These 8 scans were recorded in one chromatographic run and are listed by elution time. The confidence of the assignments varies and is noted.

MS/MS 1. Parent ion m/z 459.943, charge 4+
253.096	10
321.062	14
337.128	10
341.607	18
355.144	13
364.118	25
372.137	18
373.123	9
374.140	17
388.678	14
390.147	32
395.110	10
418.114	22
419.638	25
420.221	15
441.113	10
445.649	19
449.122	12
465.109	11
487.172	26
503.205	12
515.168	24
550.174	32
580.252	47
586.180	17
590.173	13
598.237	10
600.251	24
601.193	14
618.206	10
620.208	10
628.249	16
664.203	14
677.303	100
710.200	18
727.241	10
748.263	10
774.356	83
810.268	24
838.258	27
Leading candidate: HN(deam)HC(cam)C(cam)QPKPPC(cam)C(cam)IK, probability 98%
Intensity explained: 66%
Bond coverage: 9 of 13
Fragment assignments:
| m/z | ion |
|---|---|
| 677.303 | y5 |
| 774.356 | y6 |
| 580.252 | y4 |
| 550.174 | b4 |
| 390.147 | b3 |
| 838.258 | b6 |
| 419.638 | b6++ |
| 515.168 | int PPC(cam)C(cam) |
| 810.268 | a6 |
| 418.114 | int PC(cam)C(cam) |
| 710.200 | b5 |
| 372.137 | b3-H2O |
| 586.180 | int HC(cam)C(cam)Q |
| 628.249 | int PPC(cam)C(cam)I |
| 420.221 | y3 |
| 321.062 | int C(cam)C(cam) |
| 355.144 | b8+++ |
| 449.122 | int C(cam)C(cam)Q |
| 253.096 | b2 |
| 373.123 | b3-NH3 |

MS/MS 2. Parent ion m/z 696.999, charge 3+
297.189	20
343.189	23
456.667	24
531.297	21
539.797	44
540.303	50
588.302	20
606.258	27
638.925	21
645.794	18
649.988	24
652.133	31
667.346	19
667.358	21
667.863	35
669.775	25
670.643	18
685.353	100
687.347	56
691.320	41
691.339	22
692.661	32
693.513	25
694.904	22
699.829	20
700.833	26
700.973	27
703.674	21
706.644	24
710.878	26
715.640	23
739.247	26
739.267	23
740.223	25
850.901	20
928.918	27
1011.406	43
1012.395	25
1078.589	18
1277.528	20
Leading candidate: NTNN(-nh3)NQSPSAPPAKPPSTQR, probability 10% or NTN(-nh3)NNQSPSAPPAKPPSTQR, probability 10% or NTNNN(-nh3)QSPSAPPAKPPSTQR, probability 10% or N(-nh3)TNNNQSPSAPPAKPPSTQR, probability 10%
Localization is not certain.
Fragment assignments under the best match:
| m/z | ion |
|---|---|
| 685.353 | y6 |
| 540.303 | y10++ M+1 |
| 539.797 | y10++ |
| 1011.406 | b10 |
| 710.878 | y14++ |
| 343.189 | y6++ |
| 739.267 | b7-NH3 |
| 691.339 | parent-NH3+++ |
| 667.358 | y13++ |
| 531.297 | y10-NH3++ |
| 297.189 | int PAK |
| 588.302 | y5 |
| 667.346 | y6-H2O |
| 1078.589 | y10 |

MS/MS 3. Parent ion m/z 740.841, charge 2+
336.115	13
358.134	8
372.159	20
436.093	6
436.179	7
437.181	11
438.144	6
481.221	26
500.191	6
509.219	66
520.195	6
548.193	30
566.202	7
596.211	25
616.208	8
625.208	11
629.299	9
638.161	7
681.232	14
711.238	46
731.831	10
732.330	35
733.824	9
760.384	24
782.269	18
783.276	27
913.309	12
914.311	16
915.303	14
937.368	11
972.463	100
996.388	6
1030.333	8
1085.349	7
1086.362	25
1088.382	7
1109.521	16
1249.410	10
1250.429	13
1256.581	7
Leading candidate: no reliable match

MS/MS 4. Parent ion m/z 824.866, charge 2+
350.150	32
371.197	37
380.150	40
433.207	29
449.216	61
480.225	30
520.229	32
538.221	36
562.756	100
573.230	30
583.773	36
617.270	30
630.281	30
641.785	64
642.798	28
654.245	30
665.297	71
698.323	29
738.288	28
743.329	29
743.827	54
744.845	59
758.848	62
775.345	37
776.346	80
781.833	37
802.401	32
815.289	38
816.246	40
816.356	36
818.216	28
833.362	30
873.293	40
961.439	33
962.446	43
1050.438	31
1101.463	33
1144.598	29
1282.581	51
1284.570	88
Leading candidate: no confident match

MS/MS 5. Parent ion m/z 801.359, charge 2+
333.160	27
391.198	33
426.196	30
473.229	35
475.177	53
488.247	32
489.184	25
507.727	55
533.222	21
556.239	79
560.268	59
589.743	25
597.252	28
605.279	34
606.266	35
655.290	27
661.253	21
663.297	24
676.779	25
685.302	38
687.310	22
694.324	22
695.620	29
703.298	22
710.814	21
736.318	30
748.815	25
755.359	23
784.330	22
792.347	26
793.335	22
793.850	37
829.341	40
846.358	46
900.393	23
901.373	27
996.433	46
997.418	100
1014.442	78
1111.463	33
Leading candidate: unassigned

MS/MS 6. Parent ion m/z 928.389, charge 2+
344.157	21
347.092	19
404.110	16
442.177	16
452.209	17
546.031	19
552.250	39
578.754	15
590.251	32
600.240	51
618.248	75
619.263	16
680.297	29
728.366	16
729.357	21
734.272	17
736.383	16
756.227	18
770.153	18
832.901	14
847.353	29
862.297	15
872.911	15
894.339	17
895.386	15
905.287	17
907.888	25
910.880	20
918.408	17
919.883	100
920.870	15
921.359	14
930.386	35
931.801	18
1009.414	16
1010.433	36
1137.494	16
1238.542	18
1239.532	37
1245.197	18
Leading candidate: no peptide assigned

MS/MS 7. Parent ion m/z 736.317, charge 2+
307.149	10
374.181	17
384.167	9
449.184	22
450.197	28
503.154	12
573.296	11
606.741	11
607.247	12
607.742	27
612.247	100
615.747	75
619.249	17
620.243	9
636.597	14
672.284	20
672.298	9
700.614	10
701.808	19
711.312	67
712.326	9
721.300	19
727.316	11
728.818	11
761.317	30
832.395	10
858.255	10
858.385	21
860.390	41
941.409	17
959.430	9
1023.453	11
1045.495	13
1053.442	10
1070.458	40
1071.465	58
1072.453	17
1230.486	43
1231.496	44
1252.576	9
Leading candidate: AGLC(cam)Q(-nh3)TFVYGGC(cam)R, probability 75%
Fragment assignments:
| m/z | ion |
|---|---|
| 612.247 | y5 |
| 615.747 | y10++ |
| 711.312 | y6 |
| 1231.496 | y10 M+1 |
| 1230.486 | y10 |
| 860.390 | b8 |
| 1070.458 | y9 |
| 761.317 | b7 |
| 449.184 | y4 |
| 858.385 | y7 |
| 941.409 | y8-H2O |
| 607.247 | y10-H2O++ M+1 |
| 727.316 | parent-H2O++ |
| 606.741 | y10-H2O++ |
| 1023.453 | b9 |
| 1053.442 | y9-NH3 |
| 832.395 | a8 |
| 672.298 | y11++ |
| 959.430 | y8 |
| 384.167 | b4-H2O |

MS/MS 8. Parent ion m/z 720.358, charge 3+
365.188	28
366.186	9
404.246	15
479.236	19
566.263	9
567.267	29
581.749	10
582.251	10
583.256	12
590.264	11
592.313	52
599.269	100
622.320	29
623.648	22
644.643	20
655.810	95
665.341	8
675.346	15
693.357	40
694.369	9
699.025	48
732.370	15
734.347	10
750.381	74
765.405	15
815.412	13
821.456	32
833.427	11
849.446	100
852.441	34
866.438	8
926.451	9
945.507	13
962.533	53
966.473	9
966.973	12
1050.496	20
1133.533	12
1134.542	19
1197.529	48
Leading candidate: NLHNITGVLM(ox)T(-h2o)DSDFVSAVK, probability 55% or NLHNITGVLM(ox)TD(-h2o)SDFVSAVK, probability 35%
Localization is not certain.
Fragment assignments under the best match:
| m/z | ion |
|---|---|
| 599.269 | y11++ |
| 849.446 | b8 |
| 655.810 | y12++ |
| 750.381 | b7 |
| 962.533 | b9 |
| 592.313 | b5 |
| 1197.529 | y11 |
| 699.025 | parent-CH4SO+++ |
| 693.357 | b6 |
| 852.441 | y8 |
| 821.456 | a8 |
| 567.267 | y11-CH4SO++ |
| 365.188 | b3 |
| 1050.496 | y10 |
| 479.236 | b4 |
| 404.246 | y4 |
| 765.405 | y7 |
| 675.346 | b6-H2O |
| 732.370 | b7-H2O |
| 945.507 | b9-NH3 |
| 966.973 | y18++ M+1 |
| 1133.533 | y11-CH4SO |
| 590.264 | y11-H2O++ |
| 966.473 | y18++ |

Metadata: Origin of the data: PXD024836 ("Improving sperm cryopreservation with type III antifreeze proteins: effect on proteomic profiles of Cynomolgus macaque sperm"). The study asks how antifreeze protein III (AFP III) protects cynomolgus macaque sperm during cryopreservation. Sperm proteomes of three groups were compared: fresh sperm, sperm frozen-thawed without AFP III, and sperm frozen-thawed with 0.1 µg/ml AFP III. Conditions of this sample: organism: Macaca fascicularis; material: sperm. Digestion of the proteins employed trypsin. Data acquired on timsTOF Pro.